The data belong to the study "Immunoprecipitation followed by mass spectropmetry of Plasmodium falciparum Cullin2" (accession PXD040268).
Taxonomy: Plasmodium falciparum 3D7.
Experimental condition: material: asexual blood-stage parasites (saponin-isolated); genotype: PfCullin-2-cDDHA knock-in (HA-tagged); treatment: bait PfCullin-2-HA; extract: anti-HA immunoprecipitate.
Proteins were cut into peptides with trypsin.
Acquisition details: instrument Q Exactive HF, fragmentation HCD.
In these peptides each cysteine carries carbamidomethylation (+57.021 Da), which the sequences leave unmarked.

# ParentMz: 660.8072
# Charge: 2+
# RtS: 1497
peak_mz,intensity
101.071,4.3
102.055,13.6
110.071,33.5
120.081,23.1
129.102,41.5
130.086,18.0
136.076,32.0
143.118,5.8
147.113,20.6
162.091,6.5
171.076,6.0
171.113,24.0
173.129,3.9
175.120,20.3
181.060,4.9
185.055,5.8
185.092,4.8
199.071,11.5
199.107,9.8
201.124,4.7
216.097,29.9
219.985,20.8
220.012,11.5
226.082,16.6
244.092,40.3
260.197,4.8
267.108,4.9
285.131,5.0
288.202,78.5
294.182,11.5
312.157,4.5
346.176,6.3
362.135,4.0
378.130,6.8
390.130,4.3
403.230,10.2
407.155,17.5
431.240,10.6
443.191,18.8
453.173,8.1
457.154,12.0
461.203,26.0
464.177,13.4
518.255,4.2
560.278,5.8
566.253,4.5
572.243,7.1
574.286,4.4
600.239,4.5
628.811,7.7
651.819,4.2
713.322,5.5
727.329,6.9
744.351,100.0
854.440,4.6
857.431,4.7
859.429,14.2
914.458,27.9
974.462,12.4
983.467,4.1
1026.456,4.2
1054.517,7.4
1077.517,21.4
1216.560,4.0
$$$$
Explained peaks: [(175.120, "y1 +R"), (288.202, "y2 +I"), (403.230, "y3 +D"), (518.255, "y4 +D"), (744.351, "y6 +PE"), (857.431, "y7 +I"), (914.458, "y8 +G"), (1077.517, "y9 +Y"), (244.092, "b2 +NE"), (407.155, "b3 +Y"), (464.177, "b4 +G"), (727.329, "y6-NH3"), (226.082, "b2-H2O"), (390.130, "b3-NH3"), (216.097, "a2"), (143.118, "int(GI-CO)"), (171.113, "int(GI)"), (457.154, "int(PEDD)"), (102.055, "imm(E)"), (136.076, "imm(Y)")]
Sequence: NEYGIPEDDIR
Posterior probability: 99%
Mods: none
Elemental formula: C56H85N15O22
Calculated mass: 1319.5994 Da
Error: +0.4 ppm
Matched intensity: 53%
Protein match: H(+)-exporting diphosphatase (PF3D7_1456800, Q8IKR1)
Measured neutral mass: 1319.600 Da
Residues the ladder does not order: N1-E2, P6-E7